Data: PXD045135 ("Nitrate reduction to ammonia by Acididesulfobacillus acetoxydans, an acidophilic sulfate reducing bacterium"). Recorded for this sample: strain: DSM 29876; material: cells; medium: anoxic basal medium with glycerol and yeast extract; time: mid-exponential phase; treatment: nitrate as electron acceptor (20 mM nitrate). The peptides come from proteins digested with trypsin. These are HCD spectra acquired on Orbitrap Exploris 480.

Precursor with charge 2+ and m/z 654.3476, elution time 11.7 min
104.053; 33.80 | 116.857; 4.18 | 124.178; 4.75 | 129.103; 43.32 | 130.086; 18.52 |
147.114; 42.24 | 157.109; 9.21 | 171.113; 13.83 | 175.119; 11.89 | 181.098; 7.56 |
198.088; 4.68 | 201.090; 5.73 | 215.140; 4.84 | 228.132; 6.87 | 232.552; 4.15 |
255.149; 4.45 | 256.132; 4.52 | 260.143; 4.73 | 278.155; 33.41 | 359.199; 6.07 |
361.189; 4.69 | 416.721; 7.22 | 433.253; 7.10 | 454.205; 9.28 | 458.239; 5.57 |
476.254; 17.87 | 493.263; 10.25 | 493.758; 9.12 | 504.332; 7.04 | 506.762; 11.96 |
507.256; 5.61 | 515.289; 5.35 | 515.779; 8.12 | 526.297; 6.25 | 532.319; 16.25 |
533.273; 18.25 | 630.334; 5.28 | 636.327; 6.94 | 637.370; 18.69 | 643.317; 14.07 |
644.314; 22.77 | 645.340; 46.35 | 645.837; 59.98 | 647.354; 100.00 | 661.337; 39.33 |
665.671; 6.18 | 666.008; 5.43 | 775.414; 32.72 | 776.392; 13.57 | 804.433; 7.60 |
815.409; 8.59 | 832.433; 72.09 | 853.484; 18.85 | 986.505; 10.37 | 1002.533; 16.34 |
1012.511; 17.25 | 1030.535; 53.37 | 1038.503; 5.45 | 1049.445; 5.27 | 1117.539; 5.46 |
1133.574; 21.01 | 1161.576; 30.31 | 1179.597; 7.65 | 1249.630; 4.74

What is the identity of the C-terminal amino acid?
Residue: lysine (K).

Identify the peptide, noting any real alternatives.
RIYVDQGPTMK - 99%

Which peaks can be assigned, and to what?
* 147.114 = y1
* 278.155 = y2
* 476.254 = y4
* 533.273 = y5
* 661.337 = y6
* 1038.503 = y9
* 433.253 = b3
* 647.354 = b5
* 775.414 = b6
* 832.433 = b7
* 416.721 = b7^2+
* 1030.535 = b9
* 1161.576 = b10
* 129.103 = y1-H2O
* 130.086 = y1-NH3
* 260.143 = y2-H2O
* 361.189 = y3-H2O
* 458.239 = y4-H2O
* 644.314 = y6-NH3
* 1133.574 = y10-H2O
* 630.334 = b5-NH3
* 815.409 = b7-NH3
* 506.762 = b9-H2O^2+
* 507.256 = b9-NH3^2+
* 645.340 = precursor-H2O^2+
* 645.837 = precursor-NH3^2+
* 256.132 = internal-GPT
* 104.053 = M immonium

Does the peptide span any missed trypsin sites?
Missed after R1; count 1.

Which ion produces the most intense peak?
You are looking at b5 at m/z 647.354, which corresponds to the first 5 residues (RIYVD), charge 1+.

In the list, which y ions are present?
y1, y2, y4, y5, y6 and y9.